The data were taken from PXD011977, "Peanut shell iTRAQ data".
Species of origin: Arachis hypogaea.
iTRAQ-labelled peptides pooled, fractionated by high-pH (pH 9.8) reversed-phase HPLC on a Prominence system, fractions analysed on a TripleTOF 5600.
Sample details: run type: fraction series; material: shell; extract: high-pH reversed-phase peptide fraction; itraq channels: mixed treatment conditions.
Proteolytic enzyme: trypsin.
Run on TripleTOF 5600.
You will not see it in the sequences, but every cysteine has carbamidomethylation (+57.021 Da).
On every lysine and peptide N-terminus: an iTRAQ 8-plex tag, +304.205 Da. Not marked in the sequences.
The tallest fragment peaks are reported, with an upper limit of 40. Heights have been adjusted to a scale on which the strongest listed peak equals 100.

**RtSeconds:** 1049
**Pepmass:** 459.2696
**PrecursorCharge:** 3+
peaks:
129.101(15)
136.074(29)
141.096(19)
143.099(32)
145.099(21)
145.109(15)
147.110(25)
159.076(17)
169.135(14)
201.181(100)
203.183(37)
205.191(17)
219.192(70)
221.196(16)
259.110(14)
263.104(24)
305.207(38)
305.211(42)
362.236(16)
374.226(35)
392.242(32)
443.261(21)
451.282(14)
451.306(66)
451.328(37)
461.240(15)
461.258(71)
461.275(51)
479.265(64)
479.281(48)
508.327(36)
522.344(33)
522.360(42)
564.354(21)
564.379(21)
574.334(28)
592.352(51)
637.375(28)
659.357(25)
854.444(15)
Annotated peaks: 305.211: cleaved tag, 392.242: b(1), 451.282: a(2), 451.306: y(1), 461.258: b(2)-H2O, 479.281: b(2), 522.360: y(2), 564.354: a(3), 574.334: b(3)-H2O, 592.352: b(3), 637.375: y(3), 854.444: b(5)
Putative peptide: SSLFDAK
Estimated probability: 50%
Other contenders: SSIFDAK [50%]